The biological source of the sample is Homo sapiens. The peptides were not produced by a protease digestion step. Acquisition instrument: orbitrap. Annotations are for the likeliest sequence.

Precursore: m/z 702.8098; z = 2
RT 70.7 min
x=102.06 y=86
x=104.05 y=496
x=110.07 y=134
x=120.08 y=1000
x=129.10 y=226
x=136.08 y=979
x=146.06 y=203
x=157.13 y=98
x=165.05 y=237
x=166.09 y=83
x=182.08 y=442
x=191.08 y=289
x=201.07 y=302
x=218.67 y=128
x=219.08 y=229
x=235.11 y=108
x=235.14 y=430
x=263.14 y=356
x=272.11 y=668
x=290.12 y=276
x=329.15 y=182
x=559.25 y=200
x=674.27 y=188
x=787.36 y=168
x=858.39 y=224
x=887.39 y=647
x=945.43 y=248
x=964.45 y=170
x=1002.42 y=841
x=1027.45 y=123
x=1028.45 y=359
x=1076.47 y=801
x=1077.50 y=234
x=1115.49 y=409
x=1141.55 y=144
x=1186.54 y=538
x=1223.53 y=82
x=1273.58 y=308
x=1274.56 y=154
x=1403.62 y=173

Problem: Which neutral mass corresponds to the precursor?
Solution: In daltons, 1403.605, from (m/z − 1.00728) × 2.

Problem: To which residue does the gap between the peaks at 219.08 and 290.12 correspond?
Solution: The two peaks differ by 71.04; this matches alanine (A), residue mass 71.04.

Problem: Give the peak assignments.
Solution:
182.08 → y(1) +Y
329.15 → y(2) +F
674.27 → y(5) +ETD
887.39 → y(7) +GR
1002.42 → y(8) +D
1115.49 → y(9) +L
1186.54 → y(10) +A
1273.58 → y(11) +S
219.08 → b(2) +MS
290.12 → b(3) +A
1076.47 → b(10)
1223.53 → b(11) +F
201.07 → b(2)-H2O
272.11 → b(3)-H2O
191.08 → a(2)
102.06 → immonium E
104.05 → immonium M
120.08 → immonium F
136.08 → immonium Y

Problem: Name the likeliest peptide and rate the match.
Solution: MSALDGRETDFY
Conf.: 99%

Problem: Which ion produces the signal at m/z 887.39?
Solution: m/z 887.39 represents y(7), namely the last 7 residues (GRETDFY), charge 1+.